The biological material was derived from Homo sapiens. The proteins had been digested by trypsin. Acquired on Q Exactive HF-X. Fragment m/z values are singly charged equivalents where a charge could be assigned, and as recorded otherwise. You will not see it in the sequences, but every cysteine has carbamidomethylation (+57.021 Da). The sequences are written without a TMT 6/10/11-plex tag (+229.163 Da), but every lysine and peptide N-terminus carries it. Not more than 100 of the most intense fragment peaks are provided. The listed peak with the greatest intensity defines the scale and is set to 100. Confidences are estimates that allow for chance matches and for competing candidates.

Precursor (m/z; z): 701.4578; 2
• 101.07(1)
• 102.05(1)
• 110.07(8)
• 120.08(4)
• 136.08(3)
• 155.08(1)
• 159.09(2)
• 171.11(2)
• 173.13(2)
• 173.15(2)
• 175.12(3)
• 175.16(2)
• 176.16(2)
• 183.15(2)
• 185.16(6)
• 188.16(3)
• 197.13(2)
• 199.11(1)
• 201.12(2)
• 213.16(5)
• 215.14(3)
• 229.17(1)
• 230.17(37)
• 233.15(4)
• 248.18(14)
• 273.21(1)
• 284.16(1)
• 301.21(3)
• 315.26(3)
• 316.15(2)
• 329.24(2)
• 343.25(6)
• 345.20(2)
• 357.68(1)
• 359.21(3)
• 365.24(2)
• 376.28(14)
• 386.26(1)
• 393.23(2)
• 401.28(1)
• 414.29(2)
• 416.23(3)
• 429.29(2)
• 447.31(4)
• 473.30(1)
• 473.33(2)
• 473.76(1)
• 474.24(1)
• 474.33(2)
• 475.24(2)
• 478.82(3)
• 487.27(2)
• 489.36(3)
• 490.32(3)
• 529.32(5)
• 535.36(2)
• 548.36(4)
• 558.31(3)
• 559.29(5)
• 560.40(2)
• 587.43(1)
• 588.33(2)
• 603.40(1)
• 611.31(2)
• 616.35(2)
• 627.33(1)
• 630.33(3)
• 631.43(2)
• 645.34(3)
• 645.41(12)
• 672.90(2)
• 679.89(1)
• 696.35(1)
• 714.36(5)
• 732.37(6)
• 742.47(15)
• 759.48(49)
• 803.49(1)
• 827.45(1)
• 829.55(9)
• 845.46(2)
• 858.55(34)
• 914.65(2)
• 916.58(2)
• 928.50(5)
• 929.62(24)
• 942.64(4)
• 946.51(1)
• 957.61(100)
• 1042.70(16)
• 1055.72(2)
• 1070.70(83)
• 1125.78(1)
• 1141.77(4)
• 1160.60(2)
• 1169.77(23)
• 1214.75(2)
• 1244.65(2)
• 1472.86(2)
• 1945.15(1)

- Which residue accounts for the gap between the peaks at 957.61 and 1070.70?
  A gap of 113.09 fits leucine or isoleucine (L/I), residue mass 113.08.

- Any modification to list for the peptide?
  Negative.

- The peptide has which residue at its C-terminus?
  T, threonine.

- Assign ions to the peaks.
  233.15 → y2 +LT
587.43 → b1 +K
759.48 → b3 +GD
858.55 → b4 +V
957.61 → b5 +V
1070.70 → b6 +I
1169.77 → b7 +V
102.05 → y1-H2O
215.14 → y2-H2O
929.62 → a5
1042.70 → a6
1141.77 → a7
185.16 → internal VI-CO
213.16 → internal VI
230.17 → whole tag

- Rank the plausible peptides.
  KGDVVIVLT (confidence 0.95)

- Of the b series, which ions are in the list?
  b1, b3, b4, b5, b6 and b7.

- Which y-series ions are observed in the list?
  y2.

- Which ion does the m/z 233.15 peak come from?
  It is y2 at m/z 233.15: the last 2 residues (LT), charge 1+.